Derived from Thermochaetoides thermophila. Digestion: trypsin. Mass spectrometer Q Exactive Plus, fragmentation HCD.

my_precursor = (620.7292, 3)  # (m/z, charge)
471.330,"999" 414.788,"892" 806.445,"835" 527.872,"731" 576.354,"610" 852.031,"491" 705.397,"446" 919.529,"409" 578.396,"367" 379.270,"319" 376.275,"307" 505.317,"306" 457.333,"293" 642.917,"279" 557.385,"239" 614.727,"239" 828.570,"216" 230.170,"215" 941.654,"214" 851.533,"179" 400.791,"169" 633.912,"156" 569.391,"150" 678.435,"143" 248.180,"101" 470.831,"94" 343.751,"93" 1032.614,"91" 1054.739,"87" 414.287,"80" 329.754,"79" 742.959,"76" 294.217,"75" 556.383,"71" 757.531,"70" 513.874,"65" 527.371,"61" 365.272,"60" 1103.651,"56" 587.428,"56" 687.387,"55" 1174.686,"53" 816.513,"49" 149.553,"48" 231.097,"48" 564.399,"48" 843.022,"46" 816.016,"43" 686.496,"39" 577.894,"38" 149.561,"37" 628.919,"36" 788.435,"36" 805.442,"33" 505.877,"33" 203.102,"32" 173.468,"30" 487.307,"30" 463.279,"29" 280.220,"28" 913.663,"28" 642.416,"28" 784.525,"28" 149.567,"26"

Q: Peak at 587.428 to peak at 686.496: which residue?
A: Gap 99.068: valine (V), residue mass 99.068.

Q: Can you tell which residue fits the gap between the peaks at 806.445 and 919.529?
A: A difference of 113.084 is observed; it matches leucine or isoleucine (L/I), residue mass 113.084.

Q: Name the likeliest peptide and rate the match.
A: (tmt)-K(tmt)VAAILTEAEK(tmt)
Confidence in the match: almost certain

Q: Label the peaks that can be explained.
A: TE-28 internal (203.102); intact tag (230.170); TE internal (231.097); b1^2 (294.217); b2^2 (343.751); y1 (376.275); b3^2 (379.270); b4^2 (414.788); b5^2 (471.330); y2-18 (487.307); y2 (505.317); b6^2 (527.872); b7-18^2 (569.391); y3 (576.354); b7^2 (578.396); b1 (587.428); parent-18^3 (614.727); b8-18^2 (633.912); b8^2 (642.917); b9^2 (678.435); b2 (686.496); y4-18 (687.387); y4 (705.397); b10^2 (742.959); b3 (757.531); y5-18 (788.435); y5 (806.445); b4 (828.570); a5 (913.663); y6 (919.529); b5 (941.654); y7 (1032.614); b6 (1054.739); y8 (1103.651); y9 (1174.686)

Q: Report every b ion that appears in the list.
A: b1, b2, b3, b4, b5, b6, b7, b8, b9 and b10.

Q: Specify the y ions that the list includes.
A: y1, y2, y3, y4, y5, y6, y7, y8 and y9.

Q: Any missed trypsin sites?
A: The sequence shows 1: after K1.

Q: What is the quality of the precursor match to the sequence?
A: We calculate m/z 620.7306, so the error is -2.3 ppm.